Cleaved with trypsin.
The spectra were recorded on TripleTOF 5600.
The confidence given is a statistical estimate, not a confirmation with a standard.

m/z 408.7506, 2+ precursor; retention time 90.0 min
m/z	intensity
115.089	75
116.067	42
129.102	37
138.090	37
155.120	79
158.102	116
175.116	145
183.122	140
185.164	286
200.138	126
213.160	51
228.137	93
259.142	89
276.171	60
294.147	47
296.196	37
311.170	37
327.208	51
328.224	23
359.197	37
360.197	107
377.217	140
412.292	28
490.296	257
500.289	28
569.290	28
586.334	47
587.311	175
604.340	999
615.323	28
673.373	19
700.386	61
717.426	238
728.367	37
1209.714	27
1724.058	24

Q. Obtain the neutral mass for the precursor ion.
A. Evaluating 2 × (m/z − 1.00728) gives 815.487 Da.

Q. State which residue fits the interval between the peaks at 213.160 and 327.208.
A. Observed 114.048, residue mass 114.043, matched to asparagine (N).

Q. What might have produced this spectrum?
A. VLNITTR [very high]

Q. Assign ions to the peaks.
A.
175.116 → y1
276.171 → y2
377.217 → y3
490.296 → y4
604.340 → y5
717.426 → y6
213.160 → b2
327.208 → b3
259.142 → y2-NH3
359.197 → y3-H2O
586.334 → y5-H2O
587.311 → y5-NH3
700.386 → y6-NH3
185.164 → a2
200.138 → internal LN-CO
228.137 → internal LN

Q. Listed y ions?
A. y1, y2, y3, y4, y5 and y6.

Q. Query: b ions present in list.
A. b2 and b3.

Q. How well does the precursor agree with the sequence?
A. Theory gives m/z 408.7505; the error is then +0.2 ppm.

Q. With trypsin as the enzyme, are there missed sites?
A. There are none.